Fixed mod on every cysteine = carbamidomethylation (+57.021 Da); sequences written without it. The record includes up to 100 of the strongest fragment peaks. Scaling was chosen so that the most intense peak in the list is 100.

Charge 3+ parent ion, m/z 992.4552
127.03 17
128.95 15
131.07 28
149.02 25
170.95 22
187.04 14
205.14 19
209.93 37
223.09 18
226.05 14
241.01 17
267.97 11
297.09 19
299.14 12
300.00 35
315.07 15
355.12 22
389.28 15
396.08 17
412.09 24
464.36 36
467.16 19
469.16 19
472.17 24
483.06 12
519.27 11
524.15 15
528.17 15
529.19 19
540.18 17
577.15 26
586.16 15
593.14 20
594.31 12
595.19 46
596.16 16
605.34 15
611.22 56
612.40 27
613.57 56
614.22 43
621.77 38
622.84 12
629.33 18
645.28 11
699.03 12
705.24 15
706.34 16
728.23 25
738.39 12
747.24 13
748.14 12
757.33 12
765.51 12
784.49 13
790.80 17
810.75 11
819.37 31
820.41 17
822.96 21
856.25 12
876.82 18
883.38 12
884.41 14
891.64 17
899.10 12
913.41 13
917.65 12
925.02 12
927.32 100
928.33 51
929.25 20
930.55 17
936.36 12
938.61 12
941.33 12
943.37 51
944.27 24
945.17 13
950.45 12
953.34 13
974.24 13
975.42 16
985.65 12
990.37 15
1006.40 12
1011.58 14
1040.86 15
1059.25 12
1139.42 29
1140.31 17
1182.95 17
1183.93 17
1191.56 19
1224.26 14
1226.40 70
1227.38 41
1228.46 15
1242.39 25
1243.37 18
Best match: GPP(ox)GAAGAP(ox)GP(ox)QGFQGPAGEP(ox)GEP(ox)GQTGPAGAR
Estimated confidence: long shot
Not ruled out: GP(ox)P(ox)GAAGAP(ox)GPQGFQGPAGEP(ox)GEP(ox)GQTGPAGAR [long shot]; GP(ox)P(ox)GAAGAPGP(ox)QGFQGPAGEP(ox)GEP(ox)GQTGPAGAR [long shot]; GP(ox)PGAAGAP(ox)GP(ox)QGFQGPAGEP(ox)GEP(ox)GQTGPAGAR [long shot]
The peaks do not settle the modification site.
Measured neutral mass: 2974.344 Da
Interpreted peaks, assuming the first: [(127.03, "a2"), (267.97, "b3"), (396.08, "b5"), (464.36, "y10 2+"), (467.16, "b6"), (524.15, "b7"), (528.17, "y6"), (577.15, "b8-H2O"), (595.19, "b8"), (596.16, "b8 isotope"), (613.57, "y13 2+"), (629.33, "y7"), (747.24, "b10-H2O or b17 2+"), (757.33, "y8"), (790.80, "y17 2+"), (819.37, "y18 2+"), (883.38, "y19 2+"), (927.32, "y10"), (928.33, "y10 isotope"), (985.65, "y21 2+"), (1006.40, "b12"), (1226.40, "y13"), (1227.38, "y13 isotope")]

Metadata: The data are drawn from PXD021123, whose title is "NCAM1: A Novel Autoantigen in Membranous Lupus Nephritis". The origin of the sample is Homo sapiens. Digested with trypsin. Which instrument and fragmentation? Orbitrap Fusion Lumos and HCD. Fragments were measured at unit resolution, so match them within 0.5 m/z.